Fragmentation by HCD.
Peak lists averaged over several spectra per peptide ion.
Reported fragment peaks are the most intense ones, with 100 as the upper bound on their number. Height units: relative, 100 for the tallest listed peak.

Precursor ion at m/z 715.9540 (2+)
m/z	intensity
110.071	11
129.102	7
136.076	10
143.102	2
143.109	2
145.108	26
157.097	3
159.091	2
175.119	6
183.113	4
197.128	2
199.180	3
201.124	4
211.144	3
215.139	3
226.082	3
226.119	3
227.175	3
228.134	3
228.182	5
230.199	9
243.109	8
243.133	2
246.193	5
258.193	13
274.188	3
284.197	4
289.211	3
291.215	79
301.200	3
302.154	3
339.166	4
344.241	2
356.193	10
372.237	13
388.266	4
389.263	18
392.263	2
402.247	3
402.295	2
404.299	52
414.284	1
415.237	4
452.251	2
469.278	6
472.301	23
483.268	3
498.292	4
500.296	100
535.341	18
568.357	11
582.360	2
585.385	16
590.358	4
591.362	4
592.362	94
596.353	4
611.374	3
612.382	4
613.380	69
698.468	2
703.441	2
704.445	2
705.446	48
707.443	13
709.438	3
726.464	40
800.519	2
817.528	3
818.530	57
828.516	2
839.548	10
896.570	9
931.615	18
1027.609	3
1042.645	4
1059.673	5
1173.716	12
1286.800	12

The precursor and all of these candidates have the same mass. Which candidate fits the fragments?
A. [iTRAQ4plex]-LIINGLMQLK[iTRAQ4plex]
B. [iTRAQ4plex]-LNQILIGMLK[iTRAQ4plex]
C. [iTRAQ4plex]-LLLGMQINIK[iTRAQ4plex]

B
Matched fragment ions of the b and y series: 5 for A, 17 for B and 5 for C.

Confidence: firm, 99%
Peak labels:
291.215 → y1
404.299 → y2
535.341 → y3
592.362 → y4
705.446 → y5
818.530 → y6
931.615 → y7
1059.673 → y8
1173.716 → y9
258.193 → b1
372.237 → b2
500.296 → b3
613.380 → b4
726.464 → b5
839.548 → b6
896.570 → b7
1027.609 → b8
274.188 → y1-NH3
1042.645 → y8-NH3
483.268 → b3-NH3
596.353 → b4-NH3
709.438 → b5-NH3
230.199 → a1
344.241 → a2
472.301 → a3
585.385 → a4
698.468 → a5
707.443 → precursor-NH3^2
199.180 → internal IL-CO
227.175 → internal IL
243.109 → internal NQ
284.197 → internal LIG
302.154 → internal IGM
356.193 → internal NQI
415.237 → internal LIGM
469.278 → internal NQIL
145.108 → tag ion